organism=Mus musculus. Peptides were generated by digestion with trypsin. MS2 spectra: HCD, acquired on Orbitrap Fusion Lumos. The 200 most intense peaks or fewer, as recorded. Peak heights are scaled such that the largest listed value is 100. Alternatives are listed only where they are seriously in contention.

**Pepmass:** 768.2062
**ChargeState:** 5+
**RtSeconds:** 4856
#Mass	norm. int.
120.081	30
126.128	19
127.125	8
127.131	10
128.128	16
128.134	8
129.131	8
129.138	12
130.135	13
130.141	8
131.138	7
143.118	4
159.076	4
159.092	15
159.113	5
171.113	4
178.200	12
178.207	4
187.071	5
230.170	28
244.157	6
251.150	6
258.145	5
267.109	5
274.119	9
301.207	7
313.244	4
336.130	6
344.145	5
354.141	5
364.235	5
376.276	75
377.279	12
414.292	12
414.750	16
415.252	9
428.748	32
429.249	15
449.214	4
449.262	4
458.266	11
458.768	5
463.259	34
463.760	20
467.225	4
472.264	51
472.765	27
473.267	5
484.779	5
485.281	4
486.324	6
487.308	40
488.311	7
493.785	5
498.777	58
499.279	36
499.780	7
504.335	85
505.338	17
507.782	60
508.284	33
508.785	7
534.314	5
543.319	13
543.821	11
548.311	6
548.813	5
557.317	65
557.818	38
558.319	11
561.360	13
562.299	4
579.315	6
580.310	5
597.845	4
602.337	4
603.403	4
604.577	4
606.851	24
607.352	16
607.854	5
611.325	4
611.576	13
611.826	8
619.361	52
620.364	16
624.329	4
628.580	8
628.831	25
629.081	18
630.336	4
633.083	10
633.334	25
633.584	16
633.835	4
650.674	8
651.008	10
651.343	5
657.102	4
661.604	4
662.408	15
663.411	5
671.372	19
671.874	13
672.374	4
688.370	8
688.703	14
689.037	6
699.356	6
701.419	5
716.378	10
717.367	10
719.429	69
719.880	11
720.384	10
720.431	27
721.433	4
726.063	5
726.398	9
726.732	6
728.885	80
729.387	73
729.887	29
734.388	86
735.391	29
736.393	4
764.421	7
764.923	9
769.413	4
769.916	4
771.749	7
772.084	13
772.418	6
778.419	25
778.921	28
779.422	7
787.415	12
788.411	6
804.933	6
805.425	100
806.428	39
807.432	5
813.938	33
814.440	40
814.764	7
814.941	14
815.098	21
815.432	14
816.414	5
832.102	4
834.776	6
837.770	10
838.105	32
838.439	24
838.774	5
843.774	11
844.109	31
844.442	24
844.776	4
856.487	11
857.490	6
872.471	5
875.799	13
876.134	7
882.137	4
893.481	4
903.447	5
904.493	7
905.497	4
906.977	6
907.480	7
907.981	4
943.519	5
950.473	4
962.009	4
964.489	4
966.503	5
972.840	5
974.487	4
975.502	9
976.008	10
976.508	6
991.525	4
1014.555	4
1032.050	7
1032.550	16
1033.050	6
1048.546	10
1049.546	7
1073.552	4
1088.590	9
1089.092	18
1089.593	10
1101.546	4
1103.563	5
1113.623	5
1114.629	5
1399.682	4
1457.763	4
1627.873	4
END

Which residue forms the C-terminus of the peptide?
Lysine (K)

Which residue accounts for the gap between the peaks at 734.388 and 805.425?
The gap is 71.037, which matches alanine (A), residue mass 71.037.

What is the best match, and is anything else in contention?
(tmt)-AIFTGHSAVVEDVAWHLLHESLFGSVADDQK(tmt)
Conf.: almost certain, 99%

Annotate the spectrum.
m/z 376.28: y1+
m/z 504.34: y2+
m/z 619.36: y3+
m/z 734.39: y4+
m/z 805.43: y5+
m/z 904.49: y6+
m/z 991.53: y7+
m/z 1048.55: y8+
m/z 301.21: b1+
m/z 414.29: b2+
m/z 561.36: b3+
m/z 662.41: b4+
m/z 719.43: b5+
m/z 856.49: b6+
m/z 428.75: b6++
m/z 943.52: b7+
m/z 472.26: b7++
m/z 1014.56: b8+
m/z 507.78: b8++
m/z 1113.62: b9+
m/z 557.32: b9++
m/z 606.85: b10++
m/z 671.37: b11++
m/z 728.89: b12++
m/z 778.42: b13++
m/z 813.94: b14++
m/z 906.98: b15++
m/z 975.50: b16++
m/z 650.67: b16+++
m/z 1032.05: b17++
m/z 688.37: b17+++
m/z 1088.59: b18++
m/z 726.06: b18+++
m/z 771.75: b19+++
m/z 814.76: b20+++
m/z 843.77: b21+++
m/z 1073.55: b28+++
m/z 486.32: y2-H2O+
m/z 487.31: y2-NH3+
m/z 244.16: y2-NH3++
m/z 602.34: y3-NH3+
m/z 716.38: y4-H2O+
m/z 717.37: y4-NH3+
m/z 787.42: y5-H2O+
m/z 701.42: b5-H2O+
m/z 463.26: b7-H2O++
m/z 498.78: b8-H2O++
m/z 548.31: b9-H2O++
m/z 597.85: b10-H2O++
m/z 719.88: b12-H2O++
m/z 804.93: b14-H2O++
m/z 966.50: b16-H2O++
m/z 143.12: internal AV-CO
m/z 159.08: internal TG
m/z 171.11: internal AV
m/z 187.07: internal AD
m/z 251.15: internal HL
m/z 258.15: internal SAV
m/z 267.11: internal HE
m/z 336.13: internal HES-H2O
m/z 344.15: internal VED
m/z 354.14: internal HES
m/z 364.24: internal HLL
m/z 467.23: internal LHES
m/z 120.08: immonium F
m/z 159.09: immonium W
m/z 230.17: whole tag
m/z 126.13: reporter ion
m/z 127.13: reporter ion
m/z 127.13: reporter ion
m/z 128.13: reporter ion
m/z 128.13: reporter ion
m/z 129.13: reporter ion
m/z 129.14: reporter ion
m/z 130.14: reporter ion
m/z 130.14: reporter ion
m/z 131.14: reporter ion
m/z 377.28: y1+ 13C
m/z 429.25: b6++ 13C
m/z 463.76: b7-H2O++ 13C
m/z 472.77: b7++ 13C
m/z 473.27: b7++ 13C2
m/z 488.31: y2-NH3+ 13C
m/z 499.28: b8-H2O++ 13C
m/z 499.78: b8-H2O++ 13C2
m/z 505.34: y2+ 13C
m/z 508.28: b8++ 13C
m/z 508.79: b8++ 13C2
m/z 548.81: b9-H2O++ 13C
m/z 557.82: b9++ 13C
m/z 558.32: b9++ 13C2
m/z 607.35: b10++ 13C
m/z 607.85: b10++ 13C2
m/z 620.36: y3+ 13C
m/z 651.01: b16+++ 13C
m/z 651.34: b16+++ 13C2
m/z 663.41: b4+ 13C
m/z 671.87: b11++ 13C
m/z 672.37: b11++ 13C2
m/z 688.70: b17+++ 13C
m/z 689.04: b17+++ 13C2
m/z 720.38: b12-H2O++ 13C
m/z 720.43: b5+ 13C
m/z 721.43: b5+ 13C2
m/z 726.40: b18+++ 13C
m/z 726.73: b18+++ 13C2
m/z 729.39: b12++ 13C
m/z 729.89: b12++ 13C2
m/z 735.39: y4+ 13C
m/z 736.39: y4+ 13C2
m/z 772.08: b19+++ 13C
m/z 772.42: b19+++ 13C2
m/z 778.92: b13++ 13C
m/z 779.42: b13++ 13C2
m/z 806.43: y5+ 13C
m/z 807.43: y5+ 13C2
m/z 814.44: b14++ 13C
m/z 814.94: b14++ 13C2
m/z 815.10: b20+++ 13C
m/z 815.43: b20+++ 13C2
m/z 844.11: b21+++ 13C
m/z 844.44: b21+++ 13C2
m/z 844.78: b21+++ 13C3
m/z 857.49: b6+ 13C
m/z 905.50: y6+ 13C
m/z 907.48: b15++ 13C
m/z 907.98: b15++ 13C2
m/z 976.01: b16++ 13C
m/z 976.51: b16++ 13C2
m/z 1049.55: y8+ 13C
m/z 1089.09: b18++ 13C
m/z 1089.59: b18++ 13C2
m/z 1114.63: b9+ 13C

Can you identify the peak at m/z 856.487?
The signal at m/z 856.487 corresponds to b6+, namely the first 6 residues (AIFTGH), charge 1+.

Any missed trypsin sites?
Missed sites: 0.

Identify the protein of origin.
Histone-binding protein RBBP7 (Rbbp7, Q60973), residues 220 to 250.